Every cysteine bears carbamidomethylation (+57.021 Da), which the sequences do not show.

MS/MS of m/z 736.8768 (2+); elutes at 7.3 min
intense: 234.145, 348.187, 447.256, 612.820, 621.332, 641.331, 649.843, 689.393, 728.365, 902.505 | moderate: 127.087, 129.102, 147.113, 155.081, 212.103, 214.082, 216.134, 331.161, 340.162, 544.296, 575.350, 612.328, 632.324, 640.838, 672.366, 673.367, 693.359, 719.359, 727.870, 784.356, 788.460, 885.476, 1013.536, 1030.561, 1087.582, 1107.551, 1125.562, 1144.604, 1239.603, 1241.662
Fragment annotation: y13++ 649.843, y12++ 621.332, y3+ 348.187, precursor-NH3++ 728.365, y2+ 234.145, y6+ 689.393, y8+ 902.505, y4+ 447.256, y13-NH3++ 641.331, y12-NH3++ 612.820, y11+ 1144.604, precursor-H2O++ 727.870, y10+ 1087.582, y1-H2O+ 129.102, y14++ 693.359, b12+ 1125.562, y1+ 147.113, y5+ 575.350, y7+ 788.460, y3-NH3+ 331.161, b13+ 1239.603, y9+ 1030.561, b9+ 784.356, int. PGGQ 340.162, b3-H2O+ 214.082, y8-NH3+ 885.476, y12+ 1241.662, y2-H2O+ 216.134, y9-NH3+ 1013.536, b12-H2O+ 1107.551, y10++ 544.296, int. GP 155.081, int. GP-CO 127.087, y6-NH3+ 672.366, y13-H2O++ 640.838, y12-H2O++ 612.328, int. GPG 212.103
Potential peptides:
  SSGPGGQNVNKVNSK 99%
Theoretical neutral mass: 1471.7379 Da | Explained intensity: 96% | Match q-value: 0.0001 | From protein: Large ribosomal subunit protein mL62 (MRPL58, Q14197) | Position in protein: 84-98 | Protein's organism: Homo sapiens | Measured neutral mass: 1471.739 Da | Order not shown by the fragments: none

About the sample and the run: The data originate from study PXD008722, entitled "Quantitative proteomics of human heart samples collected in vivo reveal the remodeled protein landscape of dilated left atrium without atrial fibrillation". Species sampled: Homo sapiens. Conditions of this sample: material: right atrium biopsy; clinical group: mitral valve regurgitation; fraction: 10. Digestion: trypsin. Which instrument and fragmentation? Q Exactive and HCD.